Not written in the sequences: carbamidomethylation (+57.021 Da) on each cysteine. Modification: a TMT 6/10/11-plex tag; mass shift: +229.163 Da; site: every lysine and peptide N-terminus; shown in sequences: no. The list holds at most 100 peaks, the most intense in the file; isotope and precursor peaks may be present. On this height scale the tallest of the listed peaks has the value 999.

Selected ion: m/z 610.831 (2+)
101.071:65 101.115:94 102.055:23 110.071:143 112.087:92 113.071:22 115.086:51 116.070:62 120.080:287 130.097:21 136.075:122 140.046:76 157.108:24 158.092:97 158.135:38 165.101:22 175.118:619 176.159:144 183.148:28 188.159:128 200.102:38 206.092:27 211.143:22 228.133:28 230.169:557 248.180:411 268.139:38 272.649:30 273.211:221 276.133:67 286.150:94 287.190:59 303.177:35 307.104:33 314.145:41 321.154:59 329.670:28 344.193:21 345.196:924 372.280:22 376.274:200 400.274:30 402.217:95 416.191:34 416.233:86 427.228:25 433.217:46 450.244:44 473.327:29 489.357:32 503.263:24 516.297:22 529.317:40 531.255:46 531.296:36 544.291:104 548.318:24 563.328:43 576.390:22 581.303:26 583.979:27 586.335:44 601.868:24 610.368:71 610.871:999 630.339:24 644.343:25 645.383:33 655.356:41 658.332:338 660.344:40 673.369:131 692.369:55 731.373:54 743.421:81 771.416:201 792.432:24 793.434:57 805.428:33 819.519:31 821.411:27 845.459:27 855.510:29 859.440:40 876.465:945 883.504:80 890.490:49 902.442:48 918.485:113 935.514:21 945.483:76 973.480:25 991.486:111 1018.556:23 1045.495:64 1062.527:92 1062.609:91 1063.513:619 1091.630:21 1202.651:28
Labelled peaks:
101.071 → imm. Q
112.087 → imm. R-NH3
120.080 → imm. F
157.108 → y1-H2O
158.092 → y1-NH3
175.118 → y1
200.102 → AQ internal
228.133 → NL internal
230.169 → whole tag
276.133 → FQ internal
286.150 → y2-NH3
303.177 → y2
314.145 → AQN internal
345.196 → b1
416.233 → b2
427.228 → AQNL internal
433.217 → y3-NH3
450.244 → y3
516.297 → a3
544.291 → b3
563.328 → y4
630.339 → a4
658.332 → b4
660.344 → y5-NH3
743.421 → a5
771.416 → b5
805.428 → y6
859.440 → y7-NH3
876.465 → y7
890.490 → a6
918.485 → b6
Ranking:
* N[+0.9840]AQNLFQR (99%)
Chemical formula: C50[13C]4H86N15[15N]O16 | Monoisotopic mass: 1219.6512 Da | Cleavages seen: 7 of 7 | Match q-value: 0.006 | From protein: VWFA domain-containing protein (NEMVEDRAFT_v1g242423, A7S2L7) | Order not fixed by the main ion series: none

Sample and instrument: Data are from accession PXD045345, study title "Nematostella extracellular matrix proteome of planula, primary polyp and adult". The sample material stems from Nematostella vectensis. Recorded for this sample: material: decellularized mesoglea (extracellular matrix). Digestion was done with trypsin. The instrument was Q Exactive.